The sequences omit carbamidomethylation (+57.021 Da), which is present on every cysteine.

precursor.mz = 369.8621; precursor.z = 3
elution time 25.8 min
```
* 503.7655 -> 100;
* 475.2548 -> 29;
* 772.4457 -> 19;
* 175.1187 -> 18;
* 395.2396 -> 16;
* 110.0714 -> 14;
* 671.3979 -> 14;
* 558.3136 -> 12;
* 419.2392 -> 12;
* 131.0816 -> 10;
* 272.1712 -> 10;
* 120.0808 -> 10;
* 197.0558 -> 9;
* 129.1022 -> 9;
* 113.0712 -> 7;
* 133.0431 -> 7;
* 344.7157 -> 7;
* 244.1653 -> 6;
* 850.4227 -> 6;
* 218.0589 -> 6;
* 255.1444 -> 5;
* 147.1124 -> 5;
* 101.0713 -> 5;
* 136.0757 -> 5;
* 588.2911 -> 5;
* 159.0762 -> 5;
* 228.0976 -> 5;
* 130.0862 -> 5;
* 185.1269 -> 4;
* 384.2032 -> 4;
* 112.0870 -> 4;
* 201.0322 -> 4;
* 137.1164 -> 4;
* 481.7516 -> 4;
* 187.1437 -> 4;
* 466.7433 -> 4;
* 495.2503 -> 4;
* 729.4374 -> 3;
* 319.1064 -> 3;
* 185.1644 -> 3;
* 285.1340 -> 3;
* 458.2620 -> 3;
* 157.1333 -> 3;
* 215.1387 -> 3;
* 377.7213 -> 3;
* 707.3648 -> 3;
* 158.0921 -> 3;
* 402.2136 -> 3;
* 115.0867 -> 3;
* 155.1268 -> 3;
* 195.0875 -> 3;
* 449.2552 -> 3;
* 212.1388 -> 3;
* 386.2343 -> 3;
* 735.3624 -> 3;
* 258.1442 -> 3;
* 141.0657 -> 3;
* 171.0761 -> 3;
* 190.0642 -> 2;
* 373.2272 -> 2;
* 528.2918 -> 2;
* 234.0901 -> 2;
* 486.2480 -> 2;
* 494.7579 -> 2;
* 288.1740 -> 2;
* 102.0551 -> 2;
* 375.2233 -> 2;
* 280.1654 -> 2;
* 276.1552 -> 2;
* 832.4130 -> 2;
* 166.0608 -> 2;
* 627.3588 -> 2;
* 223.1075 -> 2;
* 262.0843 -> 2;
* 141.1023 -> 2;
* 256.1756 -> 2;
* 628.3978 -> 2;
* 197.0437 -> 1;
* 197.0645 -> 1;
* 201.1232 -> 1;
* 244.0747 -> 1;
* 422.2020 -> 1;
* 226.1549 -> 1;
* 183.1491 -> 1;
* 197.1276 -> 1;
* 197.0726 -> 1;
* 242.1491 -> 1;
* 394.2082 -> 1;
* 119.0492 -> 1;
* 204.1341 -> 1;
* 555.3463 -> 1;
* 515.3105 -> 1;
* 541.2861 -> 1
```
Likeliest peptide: TGCTLRFPR [secure, 99%]
Modified residues: only the fixed ones | Chemical formula: C47H78N16O13S | Calculated mass: 1106.5655 Da | Explained intensity: 63% | Protein match: DNA ligase 4 (LIG4, P49917) | Precursor neutral mass: 1106.564 Da | Stretches of unproven order: none
Annotated peaks:
ion	m/z
y(1)	175.1187
y(2)	272.1712
y(3)	419.2392
y(4)++	288.1740
y(5)++	344.7157
y(6)++	395.2396
y(7)++	475.2548
y(8)++	503.7655
b(2)	159.0762
b(3)	319.1064
y(1)-NH3	158.0921
y(2)-NH3	255.1444
y(3)-NH3	402.2136
y(4)-NH3	558.3136
y(5)-NH3	671.3979
y(6)-NH3	772.4457
y(6)-H2O++	386.2343
y(7)-NH3++	466.7433
y(8)-H2O++	494.7579
y(8)-NH3++	495.2503
b(2)-H2O	141.0657
a(2)	131.0816
internal TL-CO	187.1437
internal GC-CO	190.0642
internal TL-H2O	197.1276
internal TL	215.1387
internal GC	218.0589
internal CT-CO	234.0901
internal CT-H2O	244.0747
internal CT	262.0843
imm(R-NH3)	112.0870
imm(F)	120.0808
imm(C(cam))	133.0431

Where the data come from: Sample source (organism): Homo sapiens. Experimental condition: strain: HEK293; material: cells; extract: total proteome; method: SILAC labelling; fraction: 07. Proteolysis was carried out with trypsin. The method of fragmentation was HCD.